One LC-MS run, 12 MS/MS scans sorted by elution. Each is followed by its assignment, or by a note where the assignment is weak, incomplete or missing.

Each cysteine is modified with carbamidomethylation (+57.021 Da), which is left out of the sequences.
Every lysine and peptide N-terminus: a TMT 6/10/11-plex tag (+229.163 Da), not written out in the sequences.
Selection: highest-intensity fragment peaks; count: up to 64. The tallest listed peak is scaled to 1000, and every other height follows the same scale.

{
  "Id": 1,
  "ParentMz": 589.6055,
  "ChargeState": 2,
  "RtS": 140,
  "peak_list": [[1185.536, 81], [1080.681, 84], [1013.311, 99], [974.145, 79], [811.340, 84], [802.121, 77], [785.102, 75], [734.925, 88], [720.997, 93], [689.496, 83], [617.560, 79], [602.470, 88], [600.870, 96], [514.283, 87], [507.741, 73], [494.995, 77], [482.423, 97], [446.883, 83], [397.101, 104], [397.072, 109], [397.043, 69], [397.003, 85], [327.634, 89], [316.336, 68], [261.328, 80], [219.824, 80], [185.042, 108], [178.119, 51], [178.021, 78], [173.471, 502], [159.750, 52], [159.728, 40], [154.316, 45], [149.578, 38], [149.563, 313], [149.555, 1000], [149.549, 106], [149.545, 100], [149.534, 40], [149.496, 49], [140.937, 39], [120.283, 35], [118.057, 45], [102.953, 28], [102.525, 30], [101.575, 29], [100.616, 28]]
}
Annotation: none made
Rank 1: no reliable match

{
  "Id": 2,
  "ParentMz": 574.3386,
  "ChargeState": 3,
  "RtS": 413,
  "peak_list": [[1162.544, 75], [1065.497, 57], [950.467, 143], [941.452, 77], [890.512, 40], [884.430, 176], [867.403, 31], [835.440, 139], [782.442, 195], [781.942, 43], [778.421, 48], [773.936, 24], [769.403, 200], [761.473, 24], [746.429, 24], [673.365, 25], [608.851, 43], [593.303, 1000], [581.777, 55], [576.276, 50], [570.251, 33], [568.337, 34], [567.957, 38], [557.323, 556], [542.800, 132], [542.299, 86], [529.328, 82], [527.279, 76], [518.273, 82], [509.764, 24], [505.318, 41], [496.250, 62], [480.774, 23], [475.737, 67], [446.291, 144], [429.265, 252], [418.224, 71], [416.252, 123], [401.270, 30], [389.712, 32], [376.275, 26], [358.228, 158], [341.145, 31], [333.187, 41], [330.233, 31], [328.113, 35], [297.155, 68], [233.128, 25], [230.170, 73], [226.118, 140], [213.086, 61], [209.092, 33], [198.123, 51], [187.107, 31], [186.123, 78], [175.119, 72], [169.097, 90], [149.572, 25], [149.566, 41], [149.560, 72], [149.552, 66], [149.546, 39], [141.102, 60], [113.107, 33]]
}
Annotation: none made
Rank 1: unidentified

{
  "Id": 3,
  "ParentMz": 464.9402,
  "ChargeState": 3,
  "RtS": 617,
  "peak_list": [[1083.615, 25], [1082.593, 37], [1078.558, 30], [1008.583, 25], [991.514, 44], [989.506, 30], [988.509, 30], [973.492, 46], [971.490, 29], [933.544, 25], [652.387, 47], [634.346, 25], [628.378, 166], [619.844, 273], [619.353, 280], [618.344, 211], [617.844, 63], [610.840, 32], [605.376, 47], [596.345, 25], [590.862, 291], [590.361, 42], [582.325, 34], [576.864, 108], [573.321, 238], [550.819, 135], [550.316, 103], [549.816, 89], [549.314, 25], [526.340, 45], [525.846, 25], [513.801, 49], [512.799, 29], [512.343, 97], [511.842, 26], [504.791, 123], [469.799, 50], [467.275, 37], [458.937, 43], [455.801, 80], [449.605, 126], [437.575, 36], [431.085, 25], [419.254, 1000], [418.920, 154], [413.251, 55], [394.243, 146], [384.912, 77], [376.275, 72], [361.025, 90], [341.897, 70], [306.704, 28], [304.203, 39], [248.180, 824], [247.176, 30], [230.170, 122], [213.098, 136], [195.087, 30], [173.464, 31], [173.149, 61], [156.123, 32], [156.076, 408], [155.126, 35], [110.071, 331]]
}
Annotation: none made
Rank 1: not identified

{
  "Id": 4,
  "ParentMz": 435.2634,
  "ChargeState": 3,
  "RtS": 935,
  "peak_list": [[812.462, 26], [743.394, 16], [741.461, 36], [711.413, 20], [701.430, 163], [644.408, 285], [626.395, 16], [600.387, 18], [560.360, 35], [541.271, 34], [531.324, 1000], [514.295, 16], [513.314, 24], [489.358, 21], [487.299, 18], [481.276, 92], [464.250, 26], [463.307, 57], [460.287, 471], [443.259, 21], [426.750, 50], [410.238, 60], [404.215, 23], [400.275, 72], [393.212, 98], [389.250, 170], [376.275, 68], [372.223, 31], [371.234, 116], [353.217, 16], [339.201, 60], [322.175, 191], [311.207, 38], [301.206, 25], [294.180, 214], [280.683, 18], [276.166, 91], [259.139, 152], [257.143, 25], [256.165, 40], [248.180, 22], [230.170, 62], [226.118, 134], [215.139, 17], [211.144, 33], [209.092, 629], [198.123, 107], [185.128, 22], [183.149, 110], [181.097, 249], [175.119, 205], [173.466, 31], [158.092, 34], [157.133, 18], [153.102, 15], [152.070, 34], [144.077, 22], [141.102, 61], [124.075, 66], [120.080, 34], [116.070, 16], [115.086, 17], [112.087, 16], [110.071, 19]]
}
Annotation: none made
Rank 1: none found

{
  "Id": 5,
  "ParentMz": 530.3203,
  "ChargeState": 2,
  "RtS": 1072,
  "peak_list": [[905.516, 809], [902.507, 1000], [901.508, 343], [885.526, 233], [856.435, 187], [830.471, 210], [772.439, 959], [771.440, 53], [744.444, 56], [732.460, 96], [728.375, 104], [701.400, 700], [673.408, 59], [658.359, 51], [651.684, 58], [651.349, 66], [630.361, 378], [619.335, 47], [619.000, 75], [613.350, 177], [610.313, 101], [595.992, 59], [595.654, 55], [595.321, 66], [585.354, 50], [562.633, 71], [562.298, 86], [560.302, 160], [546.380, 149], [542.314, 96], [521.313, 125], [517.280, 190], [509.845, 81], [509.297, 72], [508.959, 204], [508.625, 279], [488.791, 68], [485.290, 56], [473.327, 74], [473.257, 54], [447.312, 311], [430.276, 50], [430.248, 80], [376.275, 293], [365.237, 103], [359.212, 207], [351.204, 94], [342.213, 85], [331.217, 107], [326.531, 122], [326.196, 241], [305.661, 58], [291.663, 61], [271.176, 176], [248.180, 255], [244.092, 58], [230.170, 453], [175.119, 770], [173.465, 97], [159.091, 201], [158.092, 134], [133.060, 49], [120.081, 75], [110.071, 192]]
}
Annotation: [(175.119, "y1 +R"), (430.276, "y4 +AAL"), (359.212, "b1 +E"), (430.248, "b2 +A"), (517.280, "b3 +S"), (630.361, "b4 +L"), (701.400, "b5 +A"), (772.439, "b6 +A"), (885.526, "b7 +L"), (158.092, "y1-NH3"), (271.176, "y2-NH3"), (342.213, "y3-NH3"), (331.217, "a1"), (673.408, "a5"), (744.444, "a6"), (521.313, "prec-H2O²⁺"), (230.170, "intact tag")]
Rank 1: EASLAALR (strong)

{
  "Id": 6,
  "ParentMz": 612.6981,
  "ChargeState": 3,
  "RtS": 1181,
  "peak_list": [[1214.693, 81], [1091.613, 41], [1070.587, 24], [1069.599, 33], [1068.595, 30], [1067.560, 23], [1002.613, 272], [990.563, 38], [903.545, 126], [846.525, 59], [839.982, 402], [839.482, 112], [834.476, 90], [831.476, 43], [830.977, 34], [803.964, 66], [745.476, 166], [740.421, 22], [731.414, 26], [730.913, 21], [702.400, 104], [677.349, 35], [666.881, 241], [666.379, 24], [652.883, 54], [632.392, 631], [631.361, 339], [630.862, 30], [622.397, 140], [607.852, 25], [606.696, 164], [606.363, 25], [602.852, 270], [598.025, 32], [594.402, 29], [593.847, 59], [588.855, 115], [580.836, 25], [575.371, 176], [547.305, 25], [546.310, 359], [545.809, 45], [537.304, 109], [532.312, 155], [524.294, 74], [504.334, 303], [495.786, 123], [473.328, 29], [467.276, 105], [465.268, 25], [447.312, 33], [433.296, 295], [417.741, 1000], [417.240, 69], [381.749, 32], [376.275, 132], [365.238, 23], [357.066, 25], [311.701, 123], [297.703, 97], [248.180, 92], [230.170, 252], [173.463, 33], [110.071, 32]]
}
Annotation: none made
Rank 1: unidentified

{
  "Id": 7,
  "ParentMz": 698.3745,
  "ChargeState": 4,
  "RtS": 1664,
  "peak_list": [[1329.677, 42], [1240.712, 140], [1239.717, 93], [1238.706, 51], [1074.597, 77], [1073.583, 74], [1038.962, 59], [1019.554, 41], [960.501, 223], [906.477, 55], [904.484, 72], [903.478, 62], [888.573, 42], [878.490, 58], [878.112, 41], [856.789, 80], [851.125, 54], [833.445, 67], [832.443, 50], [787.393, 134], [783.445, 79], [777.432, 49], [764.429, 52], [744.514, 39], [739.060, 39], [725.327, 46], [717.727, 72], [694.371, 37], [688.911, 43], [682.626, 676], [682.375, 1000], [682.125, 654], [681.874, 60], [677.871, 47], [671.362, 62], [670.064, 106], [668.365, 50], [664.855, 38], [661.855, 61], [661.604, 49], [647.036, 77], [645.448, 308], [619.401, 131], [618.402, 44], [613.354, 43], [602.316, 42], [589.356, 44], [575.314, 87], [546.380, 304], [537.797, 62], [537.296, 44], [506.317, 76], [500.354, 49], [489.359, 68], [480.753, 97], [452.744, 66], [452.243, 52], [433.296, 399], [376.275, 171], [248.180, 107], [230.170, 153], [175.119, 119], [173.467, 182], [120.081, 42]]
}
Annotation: none made
Rank 1: no peptide assigned
Seems to contain ions of: M(+15.99)IVENAGLEGSVVIGK [z=3] - y1 376.275, y2 433.296, y3 546.380, b3 589.356, y4 645.448, y5 744.514, b5 832.443, y7 888.573, b6 903.478, b7 960.501, b8 1073.583

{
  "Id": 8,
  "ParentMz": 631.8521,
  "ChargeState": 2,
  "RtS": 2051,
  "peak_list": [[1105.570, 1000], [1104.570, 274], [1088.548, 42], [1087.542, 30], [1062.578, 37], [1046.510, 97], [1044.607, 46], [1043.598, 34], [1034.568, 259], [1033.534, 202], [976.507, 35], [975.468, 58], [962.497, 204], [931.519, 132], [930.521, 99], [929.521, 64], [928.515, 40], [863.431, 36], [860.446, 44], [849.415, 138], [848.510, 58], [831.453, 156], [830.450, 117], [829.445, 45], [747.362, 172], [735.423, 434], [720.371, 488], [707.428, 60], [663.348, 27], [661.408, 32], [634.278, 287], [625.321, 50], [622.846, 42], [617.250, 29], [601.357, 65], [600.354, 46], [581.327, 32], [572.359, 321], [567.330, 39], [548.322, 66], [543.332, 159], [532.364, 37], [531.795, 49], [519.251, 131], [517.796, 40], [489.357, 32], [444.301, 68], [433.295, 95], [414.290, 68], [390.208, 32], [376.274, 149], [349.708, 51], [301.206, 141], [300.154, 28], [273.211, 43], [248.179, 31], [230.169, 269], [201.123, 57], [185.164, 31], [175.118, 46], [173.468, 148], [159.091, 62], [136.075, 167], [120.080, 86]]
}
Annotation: none made
Rank 1: none found

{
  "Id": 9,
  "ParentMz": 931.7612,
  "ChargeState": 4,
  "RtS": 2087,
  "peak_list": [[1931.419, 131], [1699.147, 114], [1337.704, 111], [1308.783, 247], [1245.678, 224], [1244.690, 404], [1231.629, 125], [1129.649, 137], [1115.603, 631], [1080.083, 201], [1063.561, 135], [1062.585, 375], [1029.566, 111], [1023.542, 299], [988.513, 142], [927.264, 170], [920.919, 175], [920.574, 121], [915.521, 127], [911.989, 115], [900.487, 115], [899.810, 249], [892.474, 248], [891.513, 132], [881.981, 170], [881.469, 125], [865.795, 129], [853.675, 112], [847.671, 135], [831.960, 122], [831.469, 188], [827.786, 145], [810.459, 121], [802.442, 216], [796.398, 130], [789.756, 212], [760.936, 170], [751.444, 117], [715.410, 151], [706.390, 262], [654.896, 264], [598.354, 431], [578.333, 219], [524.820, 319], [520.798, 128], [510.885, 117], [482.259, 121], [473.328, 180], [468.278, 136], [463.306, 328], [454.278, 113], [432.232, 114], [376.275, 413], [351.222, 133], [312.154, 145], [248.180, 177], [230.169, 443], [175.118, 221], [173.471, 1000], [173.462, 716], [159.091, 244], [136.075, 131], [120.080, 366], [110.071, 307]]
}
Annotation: [(175.118, "y1 +R"), (715.410, "y6"), (802.442, "y7 +S"), (915.521, "y8 +L"), (1129.649, "y10 +TL"), (1244.690, "y11 +D"), (831.469, "b10²⁺"), (881.981, "b11²⁺ +T"), (1023.542, "b14²⁺ +PAD"), (1080.083, "b15²⁺ +L"), (1115.603, "b16²⁺ +A"), (789.756, "b17³⁺ +H"), (865.795, "b19³⁺ +ID"), (927.264, "prec-H2O⁴⁺"), (110.071, "H immonium"), (120.080, "F immonium"), (230.169, "intact tag")]
Rank 1: VEDFLDDKLQTPADLAHIDTLLSAVELQR (strong)

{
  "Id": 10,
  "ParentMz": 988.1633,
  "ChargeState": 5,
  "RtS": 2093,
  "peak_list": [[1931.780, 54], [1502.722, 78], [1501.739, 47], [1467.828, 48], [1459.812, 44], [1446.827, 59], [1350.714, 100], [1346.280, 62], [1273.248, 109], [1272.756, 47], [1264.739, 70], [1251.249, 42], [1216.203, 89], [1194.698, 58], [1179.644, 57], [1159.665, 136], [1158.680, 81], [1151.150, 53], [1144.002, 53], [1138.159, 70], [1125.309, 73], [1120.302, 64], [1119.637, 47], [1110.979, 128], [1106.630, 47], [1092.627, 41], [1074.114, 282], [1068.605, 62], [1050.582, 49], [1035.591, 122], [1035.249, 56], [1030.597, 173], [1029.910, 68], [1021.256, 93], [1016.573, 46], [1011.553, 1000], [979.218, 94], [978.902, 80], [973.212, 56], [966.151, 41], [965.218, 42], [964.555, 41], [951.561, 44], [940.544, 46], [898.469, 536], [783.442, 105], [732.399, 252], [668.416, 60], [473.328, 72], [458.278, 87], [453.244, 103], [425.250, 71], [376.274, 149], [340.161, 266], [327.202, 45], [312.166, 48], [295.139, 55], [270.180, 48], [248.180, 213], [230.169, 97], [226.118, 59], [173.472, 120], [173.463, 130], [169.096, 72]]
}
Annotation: none made
Rank 1: unassigned

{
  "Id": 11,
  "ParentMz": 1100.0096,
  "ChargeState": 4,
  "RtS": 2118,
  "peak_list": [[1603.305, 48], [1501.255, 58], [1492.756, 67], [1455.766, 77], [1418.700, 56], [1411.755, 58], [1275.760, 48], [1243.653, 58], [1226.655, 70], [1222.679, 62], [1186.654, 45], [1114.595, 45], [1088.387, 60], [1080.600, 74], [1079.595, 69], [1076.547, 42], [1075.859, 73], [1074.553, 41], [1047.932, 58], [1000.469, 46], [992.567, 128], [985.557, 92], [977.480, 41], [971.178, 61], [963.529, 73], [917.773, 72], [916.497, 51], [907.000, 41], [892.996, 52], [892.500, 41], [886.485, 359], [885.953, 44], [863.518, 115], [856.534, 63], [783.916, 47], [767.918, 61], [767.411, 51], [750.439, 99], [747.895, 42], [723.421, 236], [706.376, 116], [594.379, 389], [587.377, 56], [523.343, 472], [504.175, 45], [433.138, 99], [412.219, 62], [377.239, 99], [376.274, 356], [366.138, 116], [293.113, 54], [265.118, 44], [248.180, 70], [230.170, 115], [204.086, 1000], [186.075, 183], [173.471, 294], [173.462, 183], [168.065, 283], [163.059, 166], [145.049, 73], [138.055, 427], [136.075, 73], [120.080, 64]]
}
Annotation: none made
Rank 1: no confident match

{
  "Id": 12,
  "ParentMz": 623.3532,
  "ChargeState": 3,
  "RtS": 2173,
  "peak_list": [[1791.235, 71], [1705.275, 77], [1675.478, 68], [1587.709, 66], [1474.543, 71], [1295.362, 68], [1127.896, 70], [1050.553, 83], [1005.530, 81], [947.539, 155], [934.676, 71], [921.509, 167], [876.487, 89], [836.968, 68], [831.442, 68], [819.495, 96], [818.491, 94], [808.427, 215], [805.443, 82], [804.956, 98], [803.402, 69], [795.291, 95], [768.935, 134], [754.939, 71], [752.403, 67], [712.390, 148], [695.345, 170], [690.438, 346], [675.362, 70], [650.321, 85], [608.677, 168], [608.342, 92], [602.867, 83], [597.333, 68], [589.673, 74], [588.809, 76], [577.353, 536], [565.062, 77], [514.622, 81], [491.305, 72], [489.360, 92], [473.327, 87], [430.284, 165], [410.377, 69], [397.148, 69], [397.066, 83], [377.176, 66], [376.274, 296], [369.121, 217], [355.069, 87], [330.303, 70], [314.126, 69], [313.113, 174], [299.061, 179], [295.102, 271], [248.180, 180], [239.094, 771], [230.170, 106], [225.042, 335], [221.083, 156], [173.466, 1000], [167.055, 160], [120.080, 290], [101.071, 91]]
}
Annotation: none made
Rank 1: no peptide assigned

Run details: The sample comes from Thermochaetoides thermophila. Experimental condition: strain: CGMCC 3.17990; material: mycelium; medium: CCM medium; time: 3 days growth; temperature: 30, 50 and 55 °C mixed in one TMT set; fraction: 4. Enzyme used for proteolysis: trypsin. The mass spectrometer used was Q Exactive Plus, with HCD as the fragmentation method.